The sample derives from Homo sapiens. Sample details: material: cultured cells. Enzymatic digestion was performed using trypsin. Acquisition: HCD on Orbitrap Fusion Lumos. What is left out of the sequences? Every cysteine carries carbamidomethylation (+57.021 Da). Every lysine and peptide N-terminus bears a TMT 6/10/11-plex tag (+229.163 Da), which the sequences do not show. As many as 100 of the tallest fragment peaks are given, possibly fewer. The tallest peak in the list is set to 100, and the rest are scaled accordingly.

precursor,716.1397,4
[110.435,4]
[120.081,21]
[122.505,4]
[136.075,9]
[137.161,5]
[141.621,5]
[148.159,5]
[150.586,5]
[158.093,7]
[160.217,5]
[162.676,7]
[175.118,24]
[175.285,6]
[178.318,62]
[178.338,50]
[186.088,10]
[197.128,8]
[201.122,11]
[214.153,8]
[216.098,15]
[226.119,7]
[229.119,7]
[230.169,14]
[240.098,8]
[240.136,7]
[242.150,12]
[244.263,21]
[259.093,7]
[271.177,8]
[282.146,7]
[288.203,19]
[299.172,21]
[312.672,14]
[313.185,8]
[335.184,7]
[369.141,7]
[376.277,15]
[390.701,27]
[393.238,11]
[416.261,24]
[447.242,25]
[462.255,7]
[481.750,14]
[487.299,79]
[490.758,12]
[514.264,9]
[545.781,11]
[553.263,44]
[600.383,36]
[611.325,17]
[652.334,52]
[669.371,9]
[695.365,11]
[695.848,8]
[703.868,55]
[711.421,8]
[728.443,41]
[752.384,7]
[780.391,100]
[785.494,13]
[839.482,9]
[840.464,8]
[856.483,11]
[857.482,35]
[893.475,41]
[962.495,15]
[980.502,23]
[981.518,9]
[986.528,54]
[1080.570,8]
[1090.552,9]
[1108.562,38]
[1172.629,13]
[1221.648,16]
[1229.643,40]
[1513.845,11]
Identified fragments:
175.118,y1 +R
288.203,y2 +L
416.261,y3 +Q
487.299,y4 +A
600.383,y5 +L
728.443,y6 +Q
857.482,y7 +E
986.528,y8 +E
1172.629,y10 +SV
1229.643,y11 +G
393.238,b1 +Y
553.263,b2 +C
652.334,b3 +V
780.391,b4 +Q
893.475,b5 +L
980.502,b6 +S
1108.562,b7 +Q
1221.648,b8 +I
158.093,y1-NH3
271.177,y2-NH3
711.421,y6-NH3
839.482,y7-H2O
840.464,y7-NH3
962.495,b6-H2O
1090.552,b7-H2O
1080.570,a7
186.088,QG internal
201.122,LS internal
214.153,QL-CO internal
216.098,SQ internal
229.119,VE internal
242.150,QL internal
259.093,EE internal
299.172,IQG internal
313.185,QLA internal
136.075,imm Y
230.169,whole tag
Putative peptide: YCVQLSQIQGLIGSVEEQLAQLR
Probability correct: 99%
Calculated monoisotopic mass: 2860.5320 Da | Mass error: -0.8 ppm | Share of listed intensity explained: 62% | Source protein: Keratin, type I cytoskeletal 17 (KRT17, Q04695) | Residues: 335-357 | Taxon: Homo sapiens | Measured neutral mass: 2860.530 Da | Residues the ladder does not order: Q9-I12, S14-V15